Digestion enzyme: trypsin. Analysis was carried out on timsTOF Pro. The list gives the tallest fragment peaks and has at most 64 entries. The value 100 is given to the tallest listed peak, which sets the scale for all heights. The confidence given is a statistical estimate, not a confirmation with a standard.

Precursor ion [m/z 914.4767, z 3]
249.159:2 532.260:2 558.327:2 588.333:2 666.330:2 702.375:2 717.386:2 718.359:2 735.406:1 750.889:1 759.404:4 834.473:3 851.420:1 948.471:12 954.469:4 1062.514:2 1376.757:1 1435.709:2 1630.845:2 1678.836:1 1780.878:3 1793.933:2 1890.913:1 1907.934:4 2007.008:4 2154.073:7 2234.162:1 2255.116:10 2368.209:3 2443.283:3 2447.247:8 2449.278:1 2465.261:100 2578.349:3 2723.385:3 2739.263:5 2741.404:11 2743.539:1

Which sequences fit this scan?
YLPLTFVQTDKPIYNPGQMVNFR (confidence 99%)

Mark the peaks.
a2 at 249.159; internal PLTFV at 558.327; b5 at 588.333; y5 at 666.330; b12++ at 702.375; b6-H2O at 717.386; y12++ at 718.359; b6 at 735.406; b7 at 834.473; y7 at 851.420; y8 at 948.471; y16++ at 954.469; y9 at 1062.514; y12 at 1435.709; y14 at 1678.836; b15 at 1793.933; y16-NH3 at 1890.913; y16 at 1907.934; y17 at 2007.008; y18 at 2154.073; y19 at 2255.116; y20 at 2368.209; y21-H2O at 2447.247; y21 at 2465.261; y22 at 2578.349; precursor at 2741.404

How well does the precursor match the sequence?
Theory gives m/z 914.4755; the error is then +1.3 ppm.